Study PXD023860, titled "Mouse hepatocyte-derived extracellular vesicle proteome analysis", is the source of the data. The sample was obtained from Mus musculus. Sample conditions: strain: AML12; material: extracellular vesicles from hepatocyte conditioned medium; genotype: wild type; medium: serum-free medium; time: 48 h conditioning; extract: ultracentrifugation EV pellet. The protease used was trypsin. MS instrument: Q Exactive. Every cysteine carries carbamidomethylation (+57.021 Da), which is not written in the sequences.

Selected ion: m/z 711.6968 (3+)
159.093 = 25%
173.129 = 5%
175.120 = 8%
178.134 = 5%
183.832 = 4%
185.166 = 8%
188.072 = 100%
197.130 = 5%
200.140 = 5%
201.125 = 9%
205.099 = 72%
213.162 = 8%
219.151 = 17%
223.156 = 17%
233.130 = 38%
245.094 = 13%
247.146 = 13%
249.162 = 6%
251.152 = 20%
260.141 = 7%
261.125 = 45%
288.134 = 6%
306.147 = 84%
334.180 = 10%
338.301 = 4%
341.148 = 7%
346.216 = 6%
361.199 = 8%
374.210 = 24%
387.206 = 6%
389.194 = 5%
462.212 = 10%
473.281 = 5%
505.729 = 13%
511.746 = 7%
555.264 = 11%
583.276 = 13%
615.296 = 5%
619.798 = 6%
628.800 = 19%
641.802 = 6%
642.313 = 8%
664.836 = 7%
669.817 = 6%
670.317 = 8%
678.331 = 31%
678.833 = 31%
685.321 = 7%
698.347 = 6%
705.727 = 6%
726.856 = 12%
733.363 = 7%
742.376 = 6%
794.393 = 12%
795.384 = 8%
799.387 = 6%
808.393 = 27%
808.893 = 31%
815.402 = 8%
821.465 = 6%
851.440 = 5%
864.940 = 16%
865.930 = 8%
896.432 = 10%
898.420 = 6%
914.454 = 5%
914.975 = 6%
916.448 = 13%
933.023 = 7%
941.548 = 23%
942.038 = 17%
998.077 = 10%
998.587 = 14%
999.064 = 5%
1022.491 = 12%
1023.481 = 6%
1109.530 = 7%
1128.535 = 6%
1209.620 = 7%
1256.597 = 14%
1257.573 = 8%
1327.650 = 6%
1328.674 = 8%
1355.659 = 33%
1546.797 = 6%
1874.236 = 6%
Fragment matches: 205.099 = y1 +W | 306.147 = y2 +T | 247.146 = b2 +VF | 334.180 = b3 +S | 916.448 = b9 | 1128.535 = b11 +PD | 1256.597 = b12 +Q | 628.800 = b12^2 | 1355.659 = b13 +V | 678.331 = b13^2 | 726.856 = b14^2 +P | 808.393 = b15^2 +Y | 864.940 = b16^2 +I | 914.454 = b17^2 +V | 288.134 = y2-18 | 387.206 = y3-18 | 619.798 = b12-18^2 | 669.817 = b13-17^2 | 799.387 = b15-18^2 | 219.151 = a2 | 341.148 = internal PDQ | 374.210 = internal PYI | 389.194 = internal PGPH | 473.281 = internal VPYI | 583.276 = internal PGPHGH | 159.093 = W immonium | 670.317 = b13-17^2 13C | 678.833 = b13^2 13C | 808.893 = b15^2 13C
Best match: VFSPGPHGHPDQVPYIVTW 0.99
Mass error: +9.7 ppm
Matched intensity: 47%
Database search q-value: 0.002